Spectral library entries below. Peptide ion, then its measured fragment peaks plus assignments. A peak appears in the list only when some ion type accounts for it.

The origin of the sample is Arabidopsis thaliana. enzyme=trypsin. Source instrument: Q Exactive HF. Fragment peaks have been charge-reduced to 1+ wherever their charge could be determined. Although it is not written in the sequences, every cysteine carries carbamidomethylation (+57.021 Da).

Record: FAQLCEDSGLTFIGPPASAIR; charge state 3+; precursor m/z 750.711
155.081 29 int. GP
171.113 13 int. GL
175.119 42 y1
191.118 19 a2
219.114 24 b2
221.129 33 int. TF-CO
233.165 42 int. FI-CO
249.122 33 int. TF
261.160 19 int. FI
307.684 36 y6 2+
318.180 20 int. FIG
347.171 89 b3
405.109 12 int. CED
446.275 23 y4
460.254 45 b4
517.305 20 y5
614.362 187 y6
620.283 54 b5
694.393 16 y7-NH3
711.415 931 y7
768.437 999 y8
864.358 35 b7
881.521 229 y9
933.378 12 b8-H2O
951.379 32 b8
990.402 16 b9-H2O
1008.406 89 b9
1028.594 79 y10
1121.493 54 b10
1129.639 35 y11
1204.530 320 b11-H2O
1222.535 84 b11
1351.594 30 b12-H2O
1369.601 19 b12
Estimated confidence: confident

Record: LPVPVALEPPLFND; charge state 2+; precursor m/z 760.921
120.081 819 immonium F
169.134 64 int. PV-CO
183.149 95 a2
197.129 89 int. PV
211.144 149 b2
230.076 52 y2-H2O
231.061 260 y2-NH3
248.087 446 y2
262.119 255 int. FN
268.165 125 int. PVA
308.197 119 int. PPL
310.212 87 b3
314.169 44 int. ALE
378.129 170 y3-NH3
381.250 140 int. PVAL
393.248 74 int. PVPV
395.155 175 y3
407.263 63 b4
455.267 108 int. PPLF
464.289 62 int. PVPVA
506.334 61 b5
510.291 299 int. PVALE
569.307 72 int. PPLFN
577.370 203 b6
588.268 46 y5-NH3
605.287 72 y5
607.340 128 int. PVALEP
685.317 178 y6-NH3
690.455 142 b7
702.345 614 y6
819.497 999 b8
916.550 435 b9
1126.689 322 b11
1273.758 87 b12
Estimated confidence: confident

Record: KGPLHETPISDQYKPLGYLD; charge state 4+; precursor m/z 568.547
247.128 390 y2
268.166 206 int. GPL
396.260 243 b4
430.735 188 b8 2+
431.231 386 int. PLGY
662.362 100 b6
763.410 664 b7
945.554 309 a9
973.550 609 b9
1175.603 129 b11
1303.663 583 b12
1466.723 311 b13
1861.981 999 b17
2025.036 357 b18
Estimated confidence: confident